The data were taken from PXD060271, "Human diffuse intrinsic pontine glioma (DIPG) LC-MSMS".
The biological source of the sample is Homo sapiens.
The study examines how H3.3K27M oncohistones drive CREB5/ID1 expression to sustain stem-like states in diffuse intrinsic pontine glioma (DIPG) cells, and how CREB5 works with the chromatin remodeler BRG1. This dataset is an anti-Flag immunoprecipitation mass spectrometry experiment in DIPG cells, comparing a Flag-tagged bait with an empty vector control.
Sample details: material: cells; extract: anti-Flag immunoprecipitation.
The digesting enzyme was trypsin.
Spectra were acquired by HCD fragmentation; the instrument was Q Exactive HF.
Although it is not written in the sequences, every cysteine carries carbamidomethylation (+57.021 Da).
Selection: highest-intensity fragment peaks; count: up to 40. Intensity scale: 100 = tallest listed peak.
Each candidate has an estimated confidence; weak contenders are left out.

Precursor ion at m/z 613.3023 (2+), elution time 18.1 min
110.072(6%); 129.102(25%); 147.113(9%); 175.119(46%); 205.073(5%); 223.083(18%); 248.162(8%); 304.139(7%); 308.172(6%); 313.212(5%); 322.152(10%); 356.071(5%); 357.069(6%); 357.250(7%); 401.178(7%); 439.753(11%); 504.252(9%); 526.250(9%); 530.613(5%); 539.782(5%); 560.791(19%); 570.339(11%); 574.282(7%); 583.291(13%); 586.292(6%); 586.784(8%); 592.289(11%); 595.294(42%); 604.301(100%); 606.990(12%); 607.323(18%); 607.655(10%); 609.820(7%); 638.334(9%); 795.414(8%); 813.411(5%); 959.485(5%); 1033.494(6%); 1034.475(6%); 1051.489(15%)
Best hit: ERDEIRHDR
Reliability: 80%
Measured neutral mass: 1224.590 Da
Identified fragments:
110.072(6%) <imm H>; 129.102(25%) <n/a>; 147.113(9%) <n/a>; 175.119(46%) <y1>; 205.073(5%) <n/a>; 223.083(18%) <n/a>; 248.162(8%) <n/a>; 304.139(7%) <n/a>; 308.172(6%) <n/a>; 313.212(5%) <n/a>; 322.152(10%) <b5(2+)>; 356.071(5%) <n/a>; 357.069(6%) <n/a>; 357.250(7%) <n/a>; 401.178(7%) <b3>; 439.753(11%) <n/a>; 504.252(9%) <n/a>; 526.250(9%) <b8(2+)>; 530.613(5%) <n/a>; 539.782(5%) <y8-18(2+)>; 560.791(19%) <n/a>; 570.339(11%) <n/a>; 574.282(7%) <n/a>; 583.291(13%) <n/a>; 586.292(6%) <n/a>; 586.784(8%) <n/a>; 592.289(11%) <n/a>; 595.294(42%) <n/a>; 604.301(100%) <precursor-18(2+)>; 606.990(12%) <n/a>; 607.323(18%) <n/a>; 607.655(10%) <n/a>; 609.820(7%) <n/a>; 638.334(9%) <n/a>; 795.414(8%) <n/a>; 813.411(5%) <n/a>; 959.485(5%) <n/a>; 1033.494(6%) <n/a>; 1034.475(6%) <b8-17>; 1051.489(15%) <b8>